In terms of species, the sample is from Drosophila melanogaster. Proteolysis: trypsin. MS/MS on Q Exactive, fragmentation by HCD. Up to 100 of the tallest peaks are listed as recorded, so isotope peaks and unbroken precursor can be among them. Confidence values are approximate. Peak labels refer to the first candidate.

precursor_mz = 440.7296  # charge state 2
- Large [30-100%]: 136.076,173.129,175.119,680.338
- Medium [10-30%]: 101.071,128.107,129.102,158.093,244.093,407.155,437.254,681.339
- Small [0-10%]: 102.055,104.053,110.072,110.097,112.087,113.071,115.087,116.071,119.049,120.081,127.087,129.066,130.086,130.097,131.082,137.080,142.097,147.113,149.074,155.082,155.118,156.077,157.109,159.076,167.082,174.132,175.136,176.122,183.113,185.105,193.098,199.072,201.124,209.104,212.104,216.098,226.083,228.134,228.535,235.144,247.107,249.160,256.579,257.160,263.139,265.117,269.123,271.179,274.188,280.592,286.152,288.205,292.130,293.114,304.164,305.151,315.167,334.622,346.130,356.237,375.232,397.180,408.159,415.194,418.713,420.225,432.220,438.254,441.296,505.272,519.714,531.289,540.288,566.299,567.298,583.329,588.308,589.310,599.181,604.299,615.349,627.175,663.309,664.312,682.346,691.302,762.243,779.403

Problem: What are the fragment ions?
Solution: y1 = 175.119, y2 = 274.188, y3 = 437.254, y4 = 566.299, y5 = 680.338, y6 = 779.403, b2 = 201.124, b3 = 315.167, y1-H2O = 157.109, y1-NH3 = 158.093, y2-NH3 = 257.160, y3-NH3 = 420.225, y5-NH3 = 663.309, b2-H2O = 183.113, a2 = 173.129, parent-NH3++ = 432.220, int NE-CO = 216.098, int NE-H2O = 226.083, int YV-CO = 235.144, int NE = 244.093, int YV = 263.139, int EY-CO = 265.117, int EY = 293.114, int NEY = 407.155, Imm-E = 102.055, Imm-R-NH3 = 112.087, Imm-Y = 136.076, Imm-Y iso1 = 137.080, a2 iso1 = 174.132, a2 iso2 = 175.136, y1 iso1 = 176.122, int NEY iso1 = 408.159, y3 iso1 = 438.254, y4 iso1 = 567.298, y5-NH3 iso1 = 664.312, y5 iso1 = 681.339, y5 iso2 = 682.346

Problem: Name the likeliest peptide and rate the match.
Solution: TVNEYVR
Estimated confidence: confident

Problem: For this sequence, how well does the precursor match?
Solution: Since the calculated m/z is 440.7298, the error works out to -0.4 ppm.

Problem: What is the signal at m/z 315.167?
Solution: The m/z 315.167 peak is b3, meaning the first 3 residues (TVN), charge 1+.